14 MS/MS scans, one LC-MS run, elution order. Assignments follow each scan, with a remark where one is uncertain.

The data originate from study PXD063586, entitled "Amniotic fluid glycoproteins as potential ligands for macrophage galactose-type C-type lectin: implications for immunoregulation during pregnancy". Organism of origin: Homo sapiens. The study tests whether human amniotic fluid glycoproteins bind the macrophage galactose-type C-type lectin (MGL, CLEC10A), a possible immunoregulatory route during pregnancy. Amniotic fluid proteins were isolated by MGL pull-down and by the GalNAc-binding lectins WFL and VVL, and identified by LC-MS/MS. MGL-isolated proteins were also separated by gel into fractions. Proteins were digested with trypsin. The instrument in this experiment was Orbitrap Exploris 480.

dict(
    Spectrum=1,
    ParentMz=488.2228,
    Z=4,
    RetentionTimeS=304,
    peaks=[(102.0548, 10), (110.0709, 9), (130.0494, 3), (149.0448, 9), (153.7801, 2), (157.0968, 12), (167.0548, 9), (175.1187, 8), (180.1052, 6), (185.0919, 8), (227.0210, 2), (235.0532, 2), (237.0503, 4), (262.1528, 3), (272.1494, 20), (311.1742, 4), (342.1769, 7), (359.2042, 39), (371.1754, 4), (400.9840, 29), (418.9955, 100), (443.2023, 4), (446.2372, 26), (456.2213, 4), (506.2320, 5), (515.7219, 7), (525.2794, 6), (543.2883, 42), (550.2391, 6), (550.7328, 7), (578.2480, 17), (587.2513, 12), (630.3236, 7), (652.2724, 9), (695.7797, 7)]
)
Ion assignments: {"y1+ +R": 175.1187, "y2+ +S": 262.1528, "y3+ +P": 359.2042, "y3++": 180.1052, "y4+ +S": 446.2372, "y5+ +P": 543.2883, "y5++": 272.1494, "y6+ +S": 630.3236, "y3-NH3+": 342.1769, "y5-H2O+": 525.2794, "y7-H2O++": 371.1754, "b5-H2O+": 506.2320, "b9-H2O++": 443.2023, "b11-NH3++": 515.7219, "b13-H2O++": 587.2513, "b14-NH3++": 652.2724, "b15-NH3++": 695.7797, "a1+": 102.0548, "int. SP-CO": 157.0968, "int. SP": 185.0919, "imm(H)": 110.0709}
Assignment: Q[+0.9840]SLGHGQHGSGSGQ[+0.9840]SPSPSR (confidence 0.30); else Q[+0.9840]SLGHGQ[+0.9840]HGSGSGQSPSPSR (confidence 0.25); else QSLGHGQ[+0.9840]HGSGSGQ[+0.9840]SPSPSR (confidence 0.25)

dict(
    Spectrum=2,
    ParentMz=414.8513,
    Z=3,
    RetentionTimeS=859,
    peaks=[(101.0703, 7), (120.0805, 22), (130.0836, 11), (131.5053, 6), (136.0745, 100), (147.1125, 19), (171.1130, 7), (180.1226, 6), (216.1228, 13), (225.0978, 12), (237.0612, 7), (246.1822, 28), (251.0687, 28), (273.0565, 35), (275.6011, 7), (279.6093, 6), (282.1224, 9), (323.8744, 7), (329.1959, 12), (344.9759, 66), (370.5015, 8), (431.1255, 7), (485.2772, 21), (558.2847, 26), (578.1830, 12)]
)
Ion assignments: {"y1+ +K": 147.1125, "y2+ +V": 246.1822, "b2+ +SH": 225.0978, "b3+ +G": 282.1224, "b5+ +C[+45.9877]F": 578.1830, "y4-NH3+": 485.2772, "imm(Q)": 101.0703, "imm(F)": 120.0805, "imm(Y)": 136.0745}
Assignment: SHGC[+45.9877]FYQQVK (confidence 0.99)
PTMs: methylthio (MMTS) blocking on C4
Cleavages seen: 5 of 9

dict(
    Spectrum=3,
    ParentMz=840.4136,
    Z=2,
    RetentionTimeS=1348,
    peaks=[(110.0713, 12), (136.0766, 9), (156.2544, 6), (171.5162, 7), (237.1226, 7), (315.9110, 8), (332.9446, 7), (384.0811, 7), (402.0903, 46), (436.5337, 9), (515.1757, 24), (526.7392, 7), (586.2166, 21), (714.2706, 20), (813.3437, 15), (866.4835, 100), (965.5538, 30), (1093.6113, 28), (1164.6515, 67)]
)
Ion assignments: {"y8+": 866.4835, "y9+ +V": 965.5538, "y10+ +Q": 1093.6113, "y11+ +A": 1164.6515, "b3+ +DC[+45.9877]H": 402.0903, "b4+ +L": 515.1757, "b5+ +A": 586.2166, "b6+ +Q": 714.2706, "b7+ +V": 813.3437, "b3-H2O+": 384.0811, "imm(H)": 110.0713}
Assignment: DC[+45.9877]HLAQVPSHTVVAR isolated at M+1 (confidence 0.90)
PTMs: methylthio (MMTS) blocking on C2
Cleavages seen: 5 of 14

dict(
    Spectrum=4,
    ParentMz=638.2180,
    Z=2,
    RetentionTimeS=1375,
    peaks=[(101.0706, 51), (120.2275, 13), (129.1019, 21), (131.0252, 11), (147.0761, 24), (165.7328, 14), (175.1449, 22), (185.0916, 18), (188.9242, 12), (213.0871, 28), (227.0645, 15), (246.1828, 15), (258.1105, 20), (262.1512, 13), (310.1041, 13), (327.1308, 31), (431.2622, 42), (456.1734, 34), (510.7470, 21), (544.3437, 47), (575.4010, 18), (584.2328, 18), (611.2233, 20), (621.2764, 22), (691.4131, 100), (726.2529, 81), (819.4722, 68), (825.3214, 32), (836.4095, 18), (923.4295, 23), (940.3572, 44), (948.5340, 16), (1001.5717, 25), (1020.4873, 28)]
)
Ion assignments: {"y2+ +SR": 262.1512, "y5+ +EC[+45.9877]A": 611.2233, "y6+ +D": 726.2529, "y7+ +V": 825.3214, "y8+ +D": 940.3572, "imm(Q)": 101.0706}
Assignment: GC[+45.9877]QDVDEC[+45.9877]ASR isolated at M+1 (confidence 0.99)
PTMs: methylthio (MMTS) blocking on C2 and methylthio (MMTS) blocking on C8
Cleavages seen: 5 of 10

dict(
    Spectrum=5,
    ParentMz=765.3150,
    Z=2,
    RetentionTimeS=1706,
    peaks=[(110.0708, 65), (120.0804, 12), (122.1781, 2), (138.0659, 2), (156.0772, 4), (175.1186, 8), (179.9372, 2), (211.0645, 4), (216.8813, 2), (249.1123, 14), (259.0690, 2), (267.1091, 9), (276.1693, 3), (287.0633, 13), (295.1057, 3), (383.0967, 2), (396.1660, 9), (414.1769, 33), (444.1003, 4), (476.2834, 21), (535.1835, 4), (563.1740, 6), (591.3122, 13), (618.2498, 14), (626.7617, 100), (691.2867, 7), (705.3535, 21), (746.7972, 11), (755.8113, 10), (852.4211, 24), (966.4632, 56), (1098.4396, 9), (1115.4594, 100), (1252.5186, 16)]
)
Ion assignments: {"y1+ +R": 175.1186, "y2+ +T": 276.1693, "y4+ +VT": 476.2834, "y5+ +D": 591.3122, "y6+ +N": 705.3535, "y7+ +F": 852.4211, "y8+ +N": 966.4632, "y9+ +C[+45.9877]": 1115.4594, "y10+ +H": 1252.5186, "y10++": 626.7617, "y11++ +E": 691.2867, "b3+ +FEH": 414.1769, "b4+ +C[+45.9877]": 563.1740, "y9-NH3+": 1098.4396, "y10-NH3++": 618.2498, "b3-H2O+": 396.1660, "parent-H2O++": 755.8113, "int. HC[+45.9877]-CO": 259.0690, "int. EH": 267.1091, "int. HC[+45.9877]": 287.0633, "imm(H)": 110.0708, "imm(F)": 120.0804}
Assignment: FEHC[+45.9877]NFNDVTTR isolated at M+1 (confidence 0.90)
PTMs: methylthio (MMTS) blocking on C4
Cleavages seen: 10 of 11

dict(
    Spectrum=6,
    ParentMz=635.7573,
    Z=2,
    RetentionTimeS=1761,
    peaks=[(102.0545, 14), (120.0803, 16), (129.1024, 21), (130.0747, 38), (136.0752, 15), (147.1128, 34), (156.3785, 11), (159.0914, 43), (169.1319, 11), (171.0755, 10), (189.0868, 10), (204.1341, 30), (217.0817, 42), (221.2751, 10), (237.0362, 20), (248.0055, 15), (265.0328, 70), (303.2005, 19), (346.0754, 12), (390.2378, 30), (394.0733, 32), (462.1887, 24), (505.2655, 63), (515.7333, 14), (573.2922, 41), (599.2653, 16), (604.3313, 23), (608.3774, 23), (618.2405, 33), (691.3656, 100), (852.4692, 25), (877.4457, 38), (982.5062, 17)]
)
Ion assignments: {"y1+ +K": 147.1128, "y2+ +G": 204.1341, "y3+ +V": 303.2005, "y4+ +S": 390.2378, "y5+ +N[+0.9840]": 505.2655, "y6+ +V": 604.3313, "y7+ +S": 691.3656, "y8+ +W": 877.4457, "b2+ +C[+45.9877]D": 265.0328, "b3+ +E": 394.0733, "y1-H2O+": 129.1024, "a2+": 237.0362, "imm(E)": 102.0545, "imm(W)": 159.0914}
Assignment: C[+45.9877]DEWSVN[+0.9840]SVGK (confidence 0.99)
PTMs: methylthio (MMTS) blocking on C1 and deamidation on N7
Cleavages seen: 9 of 10

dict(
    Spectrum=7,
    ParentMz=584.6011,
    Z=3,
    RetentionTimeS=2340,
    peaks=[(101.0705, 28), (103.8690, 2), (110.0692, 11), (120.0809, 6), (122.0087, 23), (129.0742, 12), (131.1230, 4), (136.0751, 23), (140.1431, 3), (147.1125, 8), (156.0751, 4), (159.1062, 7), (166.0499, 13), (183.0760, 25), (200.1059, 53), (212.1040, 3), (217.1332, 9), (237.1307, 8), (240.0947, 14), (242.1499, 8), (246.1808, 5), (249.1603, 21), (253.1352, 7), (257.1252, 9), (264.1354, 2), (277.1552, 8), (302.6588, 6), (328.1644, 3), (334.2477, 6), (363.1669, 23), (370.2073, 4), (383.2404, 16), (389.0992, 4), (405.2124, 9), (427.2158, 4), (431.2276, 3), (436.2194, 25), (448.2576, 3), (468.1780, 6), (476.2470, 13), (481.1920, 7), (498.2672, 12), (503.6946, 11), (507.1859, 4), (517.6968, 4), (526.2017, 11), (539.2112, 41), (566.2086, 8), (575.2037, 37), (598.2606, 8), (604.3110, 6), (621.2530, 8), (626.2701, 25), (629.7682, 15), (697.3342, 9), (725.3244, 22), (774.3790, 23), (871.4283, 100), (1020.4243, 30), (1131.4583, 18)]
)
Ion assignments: {"y1+ +K": 147.1125, "y2+ +V": 246.1808, "y3+ +H": 383.2404, "y4+ +D": 498.2672, "y6+ +FE": 774.3790, "y7+ +P": 871.4283, "y7++": 436.2194, "y8+ +C[+45.9877]": 1020.4243, "b2+ +AQ": 200.1059, "b3+ +Y": 363.1669, "b4+ +L": 476.2470, "b5+ +Q": 604.3110, "y7-H2O++": 427.2158, "y9-NH3+": 1131.4583, "y10-H2O++": 629.7682, "b2-NH3+": 183.0760, "a4+": 448.2576, "int. LQ": 242.1499, "int. YL-CO": 249.1603, "int. QQ": 257.1252, "int. YL": 277.1552, "int. LQQ": 370.2073, "int. QYL": 405.2124, "int. PFEDHV": 725.3244, "imm(Q)": 101.0705, "imm(H)": 110.0692, "imm(F)": 120.0809, "imm(Y)": 136.0751}
Assignment: AQYLQQC[+45.9877]PFEDHVK (confidence 0.99)
PTMs: methylthio (MMTS) blocking on C7
Cleavages seen: 11 of 13

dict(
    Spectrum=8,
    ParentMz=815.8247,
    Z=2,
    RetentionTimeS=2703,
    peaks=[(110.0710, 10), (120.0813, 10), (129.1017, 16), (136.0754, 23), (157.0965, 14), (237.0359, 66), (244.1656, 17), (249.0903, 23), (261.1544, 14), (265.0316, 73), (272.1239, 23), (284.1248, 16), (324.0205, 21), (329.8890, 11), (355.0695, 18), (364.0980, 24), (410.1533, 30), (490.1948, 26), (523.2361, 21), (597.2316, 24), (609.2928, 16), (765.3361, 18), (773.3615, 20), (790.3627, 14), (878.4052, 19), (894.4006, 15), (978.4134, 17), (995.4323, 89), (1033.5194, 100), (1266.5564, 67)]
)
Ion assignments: {"y2+ +NK": 261.1544, "y3+ +C[+45.9877]": 410.1533, "y4+ +I": 523.2361, "y6+ +NQ": 765.3361, "y8+ +TE": 995.4323, "y11+ +GDV": 1266.5564, "b2+ +DC[+45.9877]": 265.0316, "b3+ +V": 364.0980, "y1-H2O+": 129.1017, "y8-NH3+": 978.4134, "a2+": 237.0359, "int. VG": 157.0965, "int. VGD": 272.1239}
Assignment: DC[+45.9877]VGDVTENQIC[+45.9877]NK isolated at M+1 (confidence 0.99)
PTMs: methylthio (MMTS) blocking on C2 and methylthio (MMTS) blocking on C12
Cleavages seen: 7 of 13

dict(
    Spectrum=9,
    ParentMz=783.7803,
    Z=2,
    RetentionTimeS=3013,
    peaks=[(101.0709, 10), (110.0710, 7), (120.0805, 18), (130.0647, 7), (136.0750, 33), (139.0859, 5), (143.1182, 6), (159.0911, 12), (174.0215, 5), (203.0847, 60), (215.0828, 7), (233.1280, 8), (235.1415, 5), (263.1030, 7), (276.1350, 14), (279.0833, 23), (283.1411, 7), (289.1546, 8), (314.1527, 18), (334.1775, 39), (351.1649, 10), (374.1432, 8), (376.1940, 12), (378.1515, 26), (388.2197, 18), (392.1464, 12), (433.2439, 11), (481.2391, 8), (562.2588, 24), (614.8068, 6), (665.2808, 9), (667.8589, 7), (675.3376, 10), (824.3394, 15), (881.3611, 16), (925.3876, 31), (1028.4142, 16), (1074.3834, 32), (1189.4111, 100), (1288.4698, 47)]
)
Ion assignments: {"y4+": 376.1940, "y6+ +GE": 562.2588, "y7+ +L": 675.3376, "y8+ +C[+45.9877]": 824.3394, "y9+ +T": 925.3876, "y10+ +C[+45.9877]": 1074.3834, "y11+ +D": 1189.4111, "y12+ +V": 1288.4698, "b2+ +MM[+15.9949]": 279.0833, "b3+ +V": 378.1515, "b2-CH4SO+": 215.0828, "b3-CH4SO+": 314.1527}
Assignment: MM[+15.9949]VDC[+45.9877]TC[+45.9877]LGEGSGR (confidence 0.55); else M[+15.9949]MVDC[+45.9877]TC[+45.9877]LGEGSGR (confidence 0.45)

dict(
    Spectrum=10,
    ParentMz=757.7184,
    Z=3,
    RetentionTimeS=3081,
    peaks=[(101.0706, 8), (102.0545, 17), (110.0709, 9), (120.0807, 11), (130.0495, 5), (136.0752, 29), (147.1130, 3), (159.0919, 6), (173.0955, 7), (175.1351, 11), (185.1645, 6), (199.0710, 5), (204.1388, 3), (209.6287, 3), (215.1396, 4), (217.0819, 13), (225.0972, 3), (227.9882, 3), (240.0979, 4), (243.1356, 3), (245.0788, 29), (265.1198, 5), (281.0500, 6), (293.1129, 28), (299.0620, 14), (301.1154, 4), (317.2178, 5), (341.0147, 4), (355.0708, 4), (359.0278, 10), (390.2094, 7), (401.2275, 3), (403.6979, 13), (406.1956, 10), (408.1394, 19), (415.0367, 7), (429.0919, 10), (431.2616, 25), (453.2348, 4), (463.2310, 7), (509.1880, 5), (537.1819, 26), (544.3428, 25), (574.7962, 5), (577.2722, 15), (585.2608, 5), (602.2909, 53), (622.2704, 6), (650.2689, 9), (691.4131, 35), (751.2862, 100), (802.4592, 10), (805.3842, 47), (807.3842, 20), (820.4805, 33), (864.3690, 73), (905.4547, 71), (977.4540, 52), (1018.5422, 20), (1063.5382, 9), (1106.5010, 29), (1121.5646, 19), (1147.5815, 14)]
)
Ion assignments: {"y1+ +K": 147.1130, "b2+ +YE": 293.1129, "b3+ +D": 408.1394, "b4+ +E": 537.1819, "b5+ +I": 650.2689, "b10-NH3++": 602.2909, "a2+": 265.1198, "a4+": 509.1880, "a5+": 622.2704, "imm(E)": 102.0545, "imm(F)": 120.0807, "imm(Y)": 136.0752}
Assignment: YEDEINKRTAAENEFVTLK isolated at M+1 (confidence 0.40)

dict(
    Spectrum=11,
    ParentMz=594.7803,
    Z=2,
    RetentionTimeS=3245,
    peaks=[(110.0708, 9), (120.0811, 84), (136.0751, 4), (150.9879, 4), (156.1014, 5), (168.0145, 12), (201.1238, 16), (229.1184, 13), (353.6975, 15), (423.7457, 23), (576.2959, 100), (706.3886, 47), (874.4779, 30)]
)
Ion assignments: {"y1+ +C[+45.9877]": 168.0145, "b2+ +VE": 229.1184, "b6+": 706.3886, "b6++": 353.6975, "b8+ +PA": 874.4779, "a2+": 201.1238, "imm(H)": 110.0708, "imm(F)": 120.0811}
Assignment: VELLHNPAFC[+45.9877] (confidence 0.85)
PTMs: methylthio (MMTS) blocking on C10
Cleavages seen: 4 of 9

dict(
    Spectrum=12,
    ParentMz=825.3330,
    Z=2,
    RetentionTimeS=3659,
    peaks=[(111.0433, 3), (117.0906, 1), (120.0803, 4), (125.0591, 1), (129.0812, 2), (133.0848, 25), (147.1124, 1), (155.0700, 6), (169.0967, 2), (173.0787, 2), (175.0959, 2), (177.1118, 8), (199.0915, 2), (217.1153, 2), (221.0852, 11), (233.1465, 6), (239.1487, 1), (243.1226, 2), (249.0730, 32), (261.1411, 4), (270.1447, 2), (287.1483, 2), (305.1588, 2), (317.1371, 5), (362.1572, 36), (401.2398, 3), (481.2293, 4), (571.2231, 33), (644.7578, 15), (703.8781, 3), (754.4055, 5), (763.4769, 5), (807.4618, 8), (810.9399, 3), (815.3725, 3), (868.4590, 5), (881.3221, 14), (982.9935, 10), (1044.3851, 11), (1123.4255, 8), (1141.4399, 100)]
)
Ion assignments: {"y1+ +K": 147.1124, "y9+": 881.3221, "y10+ +Y": 1044.3851, "y11+ +P": 1141.4399, "y11++": 571.2231, "y12++ +F": 644.7578, "b2+ +C[+45.9877]V": 249.0730, "b3+ +L": 362.1572, "imm(F)": 120.0803}
Assignment: C[+45.9877]VLFPYGGC[+45.9877]QGN[+0.9840]GNK (confidence 0.60); else C[+45.9877]VLFPYGGC[+45.9877]QGNGN[+0.9840]K (confidence 0.20); else C[+45.9877]VLFPYGGC[+45.9877]Q[+0.9840]GNGNK (confidence 0.05)

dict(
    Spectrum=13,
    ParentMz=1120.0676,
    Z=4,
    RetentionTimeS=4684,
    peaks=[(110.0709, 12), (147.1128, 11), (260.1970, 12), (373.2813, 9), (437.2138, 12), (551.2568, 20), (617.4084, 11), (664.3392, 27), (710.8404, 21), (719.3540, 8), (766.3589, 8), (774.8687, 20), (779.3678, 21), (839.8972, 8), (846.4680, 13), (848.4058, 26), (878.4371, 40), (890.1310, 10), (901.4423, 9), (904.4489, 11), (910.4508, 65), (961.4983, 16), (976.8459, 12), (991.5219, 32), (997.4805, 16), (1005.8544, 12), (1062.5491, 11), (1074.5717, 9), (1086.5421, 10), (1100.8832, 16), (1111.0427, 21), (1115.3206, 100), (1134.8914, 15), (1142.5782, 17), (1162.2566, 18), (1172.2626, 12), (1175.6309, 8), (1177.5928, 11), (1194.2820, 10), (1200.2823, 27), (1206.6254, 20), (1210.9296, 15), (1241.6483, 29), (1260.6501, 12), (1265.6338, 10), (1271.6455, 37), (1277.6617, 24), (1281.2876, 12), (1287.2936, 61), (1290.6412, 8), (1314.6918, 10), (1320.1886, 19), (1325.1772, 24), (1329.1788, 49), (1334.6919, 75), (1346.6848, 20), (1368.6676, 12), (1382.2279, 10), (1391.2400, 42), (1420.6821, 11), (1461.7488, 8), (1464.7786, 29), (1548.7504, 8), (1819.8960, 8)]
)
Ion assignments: {"y1+ +K": 147.1128, "y2+ +I": 260.1970, "y3+ +L": 373.2813, "y5+ +IM": 617.4084, "y7+ +ND": 846.4680, "y8+ +D": 961.4983, "y9+ +L": 1074.5717, "y10+ +T": 1175.6309, "y12+ +GN": 1346.6848, "y13+ +N[+0.9840]": 1461.7488, "y16+ +PNF": 1819.8960, "y16++": 910.4508, "y20++": 1142.5782, "y21++ +K": 1206.6254, "y23++ +AA": 1277.6617, "y24++ +N": 1334.6919, "y24+++": 890.1310, "y25++ +I": 1391.2400, "y26++ +F": 1464.7786, "y26+++": 976.8459, "y28+++ +EQ": 1062.5491, "y32+++": 1200.2823, "y34+++ +DV": 1271.6455, "b4+": 437.2138, "b5+ +N": 551.2568, "b6+ +I": 664.3392, "b7+ +D": 779.3678, "b8+ +V": 878.4371, "b9+ +L": 991.5219, "b11+ +EG": 1177.5928, "b13+ +NE": 1420.6821, "b13++": 710.8404, "b14+ +Q": 1548.7504, "b14++": 774.8687, "b15++ +F": 848.4058, "b18++ +INA": 997.4805, "b23++": 1260.6501, "b24++ +H": 1329.1788, "b27+++ +PNF": 1005.8544, "b31+++": 1134.8914, "b33+++ +LD": 1210.9296, "b35+++ +ND": 1287.2936, "b37+++ +IM": 1368.6676, "y16-H2O++": 901.4423, "y25-H2O++": 1382.2279, "b14-NH3++": 766.3589, "b15-NH3++": 839.8972, "b24-H2O++": 1320.1886, "parent-H2O++++": 1115.3206, "imm(H)": 110.0709}
Assignment: LGEHNIDVLEGNEQFINAAKIITHPNFN[+0.9840]GNTLDNDIMLIK isolated at M+1 (confidence 0.90)
PTMs: deamidation on N28
Cleavages seen: 28 of 39

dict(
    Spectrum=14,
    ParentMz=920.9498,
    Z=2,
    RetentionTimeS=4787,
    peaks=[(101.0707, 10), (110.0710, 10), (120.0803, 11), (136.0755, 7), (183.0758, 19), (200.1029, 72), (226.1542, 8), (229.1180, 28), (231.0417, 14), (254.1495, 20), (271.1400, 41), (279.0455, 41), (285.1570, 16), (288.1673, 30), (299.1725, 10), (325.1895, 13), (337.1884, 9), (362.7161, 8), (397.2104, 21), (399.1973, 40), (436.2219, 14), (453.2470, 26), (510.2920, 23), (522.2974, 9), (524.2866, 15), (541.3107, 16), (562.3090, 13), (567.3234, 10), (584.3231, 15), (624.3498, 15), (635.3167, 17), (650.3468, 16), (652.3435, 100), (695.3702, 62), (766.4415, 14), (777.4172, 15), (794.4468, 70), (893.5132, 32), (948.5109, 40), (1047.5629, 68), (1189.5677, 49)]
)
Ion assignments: {"y11+": 1189.5677, "b2+ +AQ": 200.1029, "b3+ +A": 271.1400, "b4+ +Q": 399.1973, "b7+ +PGV": 652.3435, "y2-H2O+": 279.0455, "b2-NH3+": 183.0758, "b7-NH3+": 635.3167, "a7+": 624.3498, "int. PGV": 254.1495, "int. GQV": 285.1570, "int. LGQ": 299.1725, "int. PLGE": 397.2104, "int. PLGEL": 510.2920, "imm(Q)": 101.0707}
Assignment: AQAQPGVPLGELGQVVEC[+45.9877] (confidence 0.60)